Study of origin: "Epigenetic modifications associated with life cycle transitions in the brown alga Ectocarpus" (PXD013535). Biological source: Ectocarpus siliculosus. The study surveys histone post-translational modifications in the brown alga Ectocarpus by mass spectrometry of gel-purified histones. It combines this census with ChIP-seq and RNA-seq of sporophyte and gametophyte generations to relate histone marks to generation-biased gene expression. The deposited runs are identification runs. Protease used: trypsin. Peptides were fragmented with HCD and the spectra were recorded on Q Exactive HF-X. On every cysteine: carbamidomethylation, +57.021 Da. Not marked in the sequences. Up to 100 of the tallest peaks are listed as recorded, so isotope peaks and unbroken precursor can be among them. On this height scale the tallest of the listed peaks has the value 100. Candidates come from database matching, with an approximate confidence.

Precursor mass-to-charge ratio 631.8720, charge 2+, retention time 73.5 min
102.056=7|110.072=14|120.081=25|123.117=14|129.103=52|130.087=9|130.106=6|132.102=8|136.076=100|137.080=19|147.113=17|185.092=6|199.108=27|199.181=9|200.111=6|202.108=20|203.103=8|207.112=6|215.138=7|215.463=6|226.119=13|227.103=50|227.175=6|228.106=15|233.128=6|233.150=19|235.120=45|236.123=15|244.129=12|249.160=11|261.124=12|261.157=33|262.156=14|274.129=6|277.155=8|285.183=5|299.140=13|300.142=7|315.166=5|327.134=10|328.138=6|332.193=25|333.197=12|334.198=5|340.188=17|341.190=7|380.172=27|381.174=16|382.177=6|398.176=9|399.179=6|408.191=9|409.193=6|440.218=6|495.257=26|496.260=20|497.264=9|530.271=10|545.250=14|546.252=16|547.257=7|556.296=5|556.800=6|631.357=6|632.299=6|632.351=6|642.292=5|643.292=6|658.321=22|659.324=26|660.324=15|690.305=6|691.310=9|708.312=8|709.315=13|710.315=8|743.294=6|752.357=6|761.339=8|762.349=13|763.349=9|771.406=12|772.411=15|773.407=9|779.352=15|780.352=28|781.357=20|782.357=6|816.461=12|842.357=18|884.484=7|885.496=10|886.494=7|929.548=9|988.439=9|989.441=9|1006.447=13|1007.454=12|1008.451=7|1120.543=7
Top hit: KLIFGQEITTL
Reliability: likely, 70%
Observed mass: 1261.729 Da
Fragment matches: imm(F) = 120.081, y2+ = 233.150, b7+ = 816.461, b8+ = 929.548, y1+ = 132.102, y2-H2O+ = 215.138, imm(E) = 102.056